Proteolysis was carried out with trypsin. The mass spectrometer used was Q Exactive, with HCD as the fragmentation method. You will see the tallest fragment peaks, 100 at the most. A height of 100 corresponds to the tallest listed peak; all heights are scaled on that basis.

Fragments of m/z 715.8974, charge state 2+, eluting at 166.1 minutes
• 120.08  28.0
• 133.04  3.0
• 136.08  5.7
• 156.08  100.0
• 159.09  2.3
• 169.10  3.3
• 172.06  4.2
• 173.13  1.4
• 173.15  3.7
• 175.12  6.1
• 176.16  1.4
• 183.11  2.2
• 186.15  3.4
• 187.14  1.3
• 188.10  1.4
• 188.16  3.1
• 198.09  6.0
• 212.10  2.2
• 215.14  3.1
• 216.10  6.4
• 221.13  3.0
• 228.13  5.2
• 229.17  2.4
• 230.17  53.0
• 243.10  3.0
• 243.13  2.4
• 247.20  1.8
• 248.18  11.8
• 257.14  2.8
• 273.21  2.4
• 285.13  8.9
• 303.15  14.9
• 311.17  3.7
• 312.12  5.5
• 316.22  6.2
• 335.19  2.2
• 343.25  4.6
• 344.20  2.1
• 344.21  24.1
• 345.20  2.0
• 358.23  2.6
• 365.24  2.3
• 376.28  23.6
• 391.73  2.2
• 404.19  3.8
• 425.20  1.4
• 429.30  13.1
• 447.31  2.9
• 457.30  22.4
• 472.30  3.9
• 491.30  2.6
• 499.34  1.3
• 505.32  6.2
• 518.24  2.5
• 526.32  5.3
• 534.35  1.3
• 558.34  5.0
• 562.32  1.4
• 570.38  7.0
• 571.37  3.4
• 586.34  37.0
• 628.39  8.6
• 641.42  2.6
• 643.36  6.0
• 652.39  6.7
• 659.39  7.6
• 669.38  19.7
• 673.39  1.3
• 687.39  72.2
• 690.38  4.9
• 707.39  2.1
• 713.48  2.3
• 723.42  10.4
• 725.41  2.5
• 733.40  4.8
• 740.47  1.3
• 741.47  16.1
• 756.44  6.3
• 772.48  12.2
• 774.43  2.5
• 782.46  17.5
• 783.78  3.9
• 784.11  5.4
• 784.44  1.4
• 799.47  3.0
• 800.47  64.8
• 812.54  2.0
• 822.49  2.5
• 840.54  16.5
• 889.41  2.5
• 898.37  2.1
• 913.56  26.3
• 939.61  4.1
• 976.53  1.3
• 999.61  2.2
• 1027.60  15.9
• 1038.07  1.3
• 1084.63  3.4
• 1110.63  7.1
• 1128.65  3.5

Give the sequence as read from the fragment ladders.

The precursor sits at m/z 715.8974 with charge 2+, so the neutral mass is 1429.780 Da.

Here is the y series, read from the C-terminus and starting from water plus a proton (19.018):
y1 156.08: +137.06 = H
y2 303.15: +147.07 = F
y3 404.19: +101.04 = T
y4 518.24: +114.05 = N
MH+ exceeds the last y ion by 912.55, corresponding to an open gap

The b series is read from the N-terminus and starts from a proton (1.007):
b1 344.21: +343.20 = N with the terminal +229.16
b2 457.30: +113.09 = L/I
b3 586.34: +129.04 = E
b4 687.39: +101.05 = T
b5 800.47: +113.08 = L/I
b6 913.56: +113.09 = L/I
b7 1027.60: +114.04 = N
b8 1128.65: +101.05 = T
Interval from the last b ion to the full peptide (MH+ less H2O): 284.13 = a gap, perhaps F + H

The peptide that matches is [+229.1629]-NIETIINTFH, with a calculated mass of 1429.777 Da. Caveat: nothing in these steps tells L from I.

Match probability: 99%
Fragment matches:
156.08	y1+
303.15	y2+
404.19	y3+
518.24	y4+
344.21	b1+
457.30	b2+
586.34	b3+
687.39	b4+
800.47	b5+
913.56	b6+
1027.60	b7+
1128.65	b8+
285.13	y2-H2O+
669.38	b4-H2O+
782.46	b5-H2O+
1110.63	b8-H2O+
316.22	a1+
429.30	a2+
558.34	a3+
659.39	a4+
772.48	a5+
999.61	a7+
707.39	parent-NH3++
187.14	int TI-CO
188.10	int NT-CO
198.09	int NT-H2O
215.14	int TI
216.10	int NT
228.13	int IN
243.13	int IE
120.08	immonium F
230.17	tag ion